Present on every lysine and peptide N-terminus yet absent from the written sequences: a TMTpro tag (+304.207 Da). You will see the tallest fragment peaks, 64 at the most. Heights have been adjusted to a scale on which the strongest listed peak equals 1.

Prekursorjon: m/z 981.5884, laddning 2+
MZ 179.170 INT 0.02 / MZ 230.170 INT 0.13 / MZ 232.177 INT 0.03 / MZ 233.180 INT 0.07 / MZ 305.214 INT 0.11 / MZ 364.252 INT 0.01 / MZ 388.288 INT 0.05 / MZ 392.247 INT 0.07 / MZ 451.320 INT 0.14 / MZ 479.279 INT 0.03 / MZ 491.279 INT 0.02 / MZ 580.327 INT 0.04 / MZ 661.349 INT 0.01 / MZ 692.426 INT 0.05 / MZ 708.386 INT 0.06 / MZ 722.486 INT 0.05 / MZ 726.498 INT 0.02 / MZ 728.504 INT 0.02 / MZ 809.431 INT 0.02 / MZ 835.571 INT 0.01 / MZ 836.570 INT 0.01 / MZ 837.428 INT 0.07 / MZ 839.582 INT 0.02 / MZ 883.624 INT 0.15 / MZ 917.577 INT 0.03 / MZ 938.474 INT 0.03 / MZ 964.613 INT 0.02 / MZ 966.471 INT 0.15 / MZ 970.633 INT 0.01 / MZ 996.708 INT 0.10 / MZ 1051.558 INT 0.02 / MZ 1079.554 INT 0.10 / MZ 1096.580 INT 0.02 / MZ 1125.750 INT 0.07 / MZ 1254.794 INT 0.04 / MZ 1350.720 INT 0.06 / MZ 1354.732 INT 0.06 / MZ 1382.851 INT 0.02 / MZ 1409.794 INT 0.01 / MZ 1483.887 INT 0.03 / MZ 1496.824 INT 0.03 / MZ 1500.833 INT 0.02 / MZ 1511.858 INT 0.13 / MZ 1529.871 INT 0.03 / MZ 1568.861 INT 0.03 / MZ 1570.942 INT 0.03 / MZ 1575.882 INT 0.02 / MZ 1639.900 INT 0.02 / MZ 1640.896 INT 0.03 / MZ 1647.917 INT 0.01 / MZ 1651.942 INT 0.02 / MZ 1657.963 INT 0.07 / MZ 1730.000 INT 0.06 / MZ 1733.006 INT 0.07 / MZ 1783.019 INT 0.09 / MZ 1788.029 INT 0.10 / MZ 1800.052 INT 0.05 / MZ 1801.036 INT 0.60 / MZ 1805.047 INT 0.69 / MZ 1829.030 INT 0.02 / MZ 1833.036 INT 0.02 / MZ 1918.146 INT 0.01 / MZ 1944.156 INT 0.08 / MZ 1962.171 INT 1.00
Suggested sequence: SSTQEEIKK (prob. 99%)
Formula: C67[13C]21H151N15[15N]6O27 | Monoisotopic mass: 1961.1615 Da | Error: +0.4 ppm | Matched intensity: 47% | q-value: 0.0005 | Protein: Cofilin-2 (CFL2, Q9Y281) | Taxon: Homo sapiens | Measured neutral mass: 1961.162 Da
Peak labels: 451.320 is y1+; 883.624 is y2+; 996.708 is y3+; 1125.750 is y4+; 1254.794 is y5+; 1382.851 is y6+; 1483.887 is y7+; 1570.942 is y8+; 392.247 is b1+; 479.279 is b2+; 580.327 is b3+; 708.386 is b4+; 837.428 is b5+; 966.471 is b6+; 1079.554 is b7+; 1511.858 is b8+; 364.252 is a1+; 809.431 is a5+; 938.474 is a6+; 1051.558 is a7+; 1962.171 is parent+; 305.214 is cleaved tag

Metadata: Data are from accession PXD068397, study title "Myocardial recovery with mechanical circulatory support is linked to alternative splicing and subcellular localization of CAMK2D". Taxonomy: Homo sapiens. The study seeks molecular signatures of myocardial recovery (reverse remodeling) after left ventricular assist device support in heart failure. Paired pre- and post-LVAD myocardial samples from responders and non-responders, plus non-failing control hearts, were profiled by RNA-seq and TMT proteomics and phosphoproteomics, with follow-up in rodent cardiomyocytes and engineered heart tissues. The proteins underwent trypsin digestion. Spectrometer: Q Exactive HF-X. Multiply charged fragments may be listed at their singly charged m/z, since the data were charge-deconvoluted.